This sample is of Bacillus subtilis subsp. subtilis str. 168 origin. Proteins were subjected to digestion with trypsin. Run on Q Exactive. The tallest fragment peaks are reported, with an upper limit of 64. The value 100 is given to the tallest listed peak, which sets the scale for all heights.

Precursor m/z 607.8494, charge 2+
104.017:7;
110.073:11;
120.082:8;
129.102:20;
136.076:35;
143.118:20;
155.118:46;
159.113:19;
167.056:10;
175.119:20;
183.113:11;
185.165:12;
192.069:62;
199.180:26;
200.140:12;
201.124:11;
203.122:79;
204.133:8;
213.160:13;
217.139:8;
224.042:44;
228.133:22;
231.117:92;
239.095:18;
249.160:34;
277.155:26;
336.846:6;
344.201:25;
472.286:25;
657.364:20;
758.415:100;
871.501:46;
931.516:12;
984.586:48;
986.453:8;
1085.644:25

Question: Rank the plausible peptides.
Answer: VMLLTNAPSIR
Probability correct: 99%

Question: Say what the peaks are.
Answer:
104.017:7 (?);
110.073:11 (?);
120.082:8 (?);
129.102:20 (?);
136.076:35 (?);
143.118:20 (?);
155.118:46 (?);
159.113:19 (?);
167.056:10 (?);
175.119:20 (y1);
183.113:11 (SI-H2O internal);
185.165:12 (?);
192.069:62 (?);
199.180:26 (?);
200.140:12 (?);
201.124:11 (SI internal);
203.122:79 (a2);
204.133:8 (?);
213.160:13 (?);
217.139:8 (?);
224.042:44 (?);
228.133:22 (?);
231.117:92 (b2);
239.095:18 (?);
249.160:34 (?);
277.155:26 (?);
336.846:6 (?);
344.201:25 (b3);
472.286:25 (y4);
657.364:20 (y6);
758.415:100 (y7);
871.501:46 (y8);
931.516:12 (?);
984.586:48 (y9);
986.453:8 (?);
1085.644:25 (?)

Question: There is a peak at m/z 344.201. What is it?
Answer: The m/z 344.201 peak is b3, meaning the first 3 residues (VML), charge 1+.

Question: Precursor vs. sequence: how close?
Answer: Calculated m/z 607.8499 implies an error of -0.8 ppm.